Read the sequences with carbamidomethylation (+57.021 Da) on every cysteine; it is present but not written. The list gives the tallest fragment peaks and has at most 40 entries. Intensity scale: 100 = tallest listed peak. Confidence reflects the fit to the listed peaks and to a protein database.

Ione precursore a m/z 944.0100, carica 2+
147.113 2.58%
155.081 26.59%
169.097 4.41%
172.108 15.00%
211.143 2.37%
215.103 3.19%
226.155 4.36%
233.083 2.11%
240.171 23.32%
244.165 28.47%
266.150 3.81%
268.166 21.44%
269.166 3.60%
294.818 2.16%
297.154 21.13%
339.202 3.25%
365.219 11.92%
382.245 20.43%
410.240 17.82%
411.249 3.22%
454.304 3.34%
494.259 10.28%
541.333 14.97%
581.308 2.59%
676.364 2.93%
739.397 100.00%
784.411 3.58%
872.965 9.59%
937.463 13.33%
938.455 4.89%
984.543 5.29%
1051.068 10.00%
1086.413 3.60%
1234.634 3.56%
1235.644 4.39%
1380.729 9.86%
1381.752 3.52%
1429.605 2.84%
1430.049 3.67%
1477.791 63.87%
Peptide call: AAPGIPPAVESIQDSPLPK
Probability correct: 90%
Formula: C85H139N21O27 | Explained intensity: 78% | Cleavages seen: 10 of 18 | From protein: Tubulin-specific chaperone C (TBCC, Q15814) | Measured neutral mass: 1886.005 Da | Order taken from the database: P3-G4, P7-E10, S11-I12, Q13-D14, P16-L17
Peak labels: 147.113: y1 | 244.165: y2 | 454.304: y4 | 541.333: y5 | 784.411: y7 | 984.543: y9 | 1380.729: y13 | 1477.791: y14 | 739.397: y14++ | 872.965: y17++ | 297.154: b4 | 410.240: b5 | 226.155: y2-H2O | 382.245: a5 | 155.081: internal PG | 169.097: internal AP | 211.143: internal IP | 266.150: internal PPA | 268.166: internal PGI | 339.202: internal APGI | 365.219: internal PGIP | 494.259: internal PPAVE

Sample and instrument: The sample analysed here came from Homo sapiens. Fragmentation method: HCD.